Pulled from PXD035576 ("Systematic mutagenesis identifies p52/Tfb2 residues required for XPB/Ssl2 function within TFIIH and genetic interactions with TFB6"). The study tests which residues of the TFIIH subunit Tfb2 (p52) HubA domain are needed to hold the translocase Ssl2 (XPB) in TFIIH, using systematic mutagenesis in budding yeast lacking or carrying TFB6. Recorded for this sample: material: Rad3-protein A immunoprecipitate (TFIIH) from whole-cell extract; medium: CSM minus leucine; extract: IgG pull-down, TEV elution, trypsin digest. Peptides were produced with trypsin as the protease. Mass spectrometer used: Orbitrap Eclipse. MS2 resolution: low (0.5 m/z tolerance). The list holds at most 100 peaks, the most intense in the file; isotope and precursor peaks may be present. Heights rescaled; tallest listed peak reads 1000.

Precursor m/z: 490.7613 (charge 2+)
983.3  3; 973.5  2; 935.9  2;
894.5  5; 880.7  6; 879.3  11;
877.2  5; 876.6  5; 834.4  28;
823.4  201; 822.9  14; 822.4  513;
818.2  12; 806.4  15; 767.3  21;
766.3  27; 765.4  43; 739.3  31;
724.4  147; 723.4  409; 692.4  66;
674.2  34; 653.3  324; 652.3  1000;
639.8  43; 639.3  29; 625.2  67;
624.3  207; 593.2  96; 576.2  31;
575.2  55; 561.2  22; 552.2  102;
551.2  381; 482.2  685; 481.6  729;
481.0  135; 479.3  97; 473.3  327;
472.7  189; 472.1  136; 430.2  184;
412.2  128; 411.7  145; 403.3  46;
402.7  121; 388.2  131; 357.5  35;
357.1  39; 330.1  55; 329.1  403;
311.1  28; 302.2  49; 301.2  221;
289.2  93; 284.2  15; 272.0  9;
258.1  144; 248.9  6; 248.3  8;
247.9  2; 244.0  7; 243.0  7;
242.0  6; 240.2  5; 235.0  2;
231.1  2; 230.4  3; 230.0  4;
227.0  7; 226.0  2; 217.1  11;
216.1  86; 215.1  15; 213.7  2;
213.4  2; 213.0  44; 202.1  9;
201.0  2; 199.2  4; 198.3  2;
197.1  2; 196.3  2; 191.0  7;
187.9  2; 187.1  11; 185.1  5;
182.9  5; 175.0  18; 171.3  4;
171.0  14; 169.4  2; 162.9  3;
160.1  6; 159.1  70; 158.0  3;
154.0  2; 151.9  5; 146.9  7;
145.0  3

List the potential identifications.
SAGLTYVNR
Confidence in the match: very strong, 99%

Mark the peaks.
y5	652.3
precursor-H2O++	481.6
y7	822.4
b4	329.1
y4	551.2
y5 isotope	653.3
a4	301.2
b5	430.2
y7++	411.7
y3	388.2
b5-H2O	412.2
y7-H2O++	402.7
y4 isotope	552.2
b6	593.2
y2	289.2
b3	216.1
b2	159.1
b7	692.4
b6-H2O	575.2
y6	765.4
b7-H2O	674.2
b4-H2O	311.1
y6 isotope	766.3

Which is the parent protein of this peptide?
General transcription and DNA repair factor IIH subunit TFB4 (TFB4, Q12004), residues 154 to 162.

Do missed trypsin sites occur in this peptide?
Zero.